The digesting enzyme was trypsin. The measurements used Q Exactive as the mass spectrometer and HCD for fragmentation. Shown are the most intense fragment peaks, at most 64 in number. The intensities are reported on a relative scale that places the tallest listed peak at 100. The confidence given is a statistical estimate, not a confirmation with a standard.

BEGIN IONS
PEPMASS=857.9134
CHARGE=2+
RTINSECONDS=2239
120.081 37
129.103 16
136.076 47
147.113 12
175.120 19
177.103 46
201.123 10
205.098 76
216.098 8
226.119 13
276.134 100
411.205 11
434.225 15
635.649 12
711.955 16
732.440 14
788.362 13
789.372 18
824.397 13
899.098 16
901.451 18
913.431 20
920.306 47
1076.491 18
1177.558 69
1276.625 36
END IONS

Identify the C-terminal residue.
Lysine (K).

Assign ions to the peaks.
120.08 is imm(F), 129.10 is y1-H2O, 136.08 is imm(Y), 147.11 is y1, 177.10 is a2, 201.12 is internal VT, 205.10 is b2, 276.13 is b3, 434.23 is y4, 913.43 is y8, 1076.49 is y9, 1177.56 is y10, 1276.63 is y11

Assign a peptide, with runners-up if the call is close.
GFAYVTYNHLDSAEK [almost certain]

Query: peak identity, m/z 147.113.
m/z 147.113 is assigned as y1, that is, the last residue (K), charge 1+.

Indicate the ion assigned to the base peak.
For m/z 276.134, the assignment is b3: the first 3 residues (GFA), charge 1+.

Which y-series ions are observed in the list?
y1, y4, y8, y9, y10 and y11.

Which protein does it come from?
Eukaryotic translation initiation factor 3 subunit G (eif3G, Q54WM4), residues 193 to 207.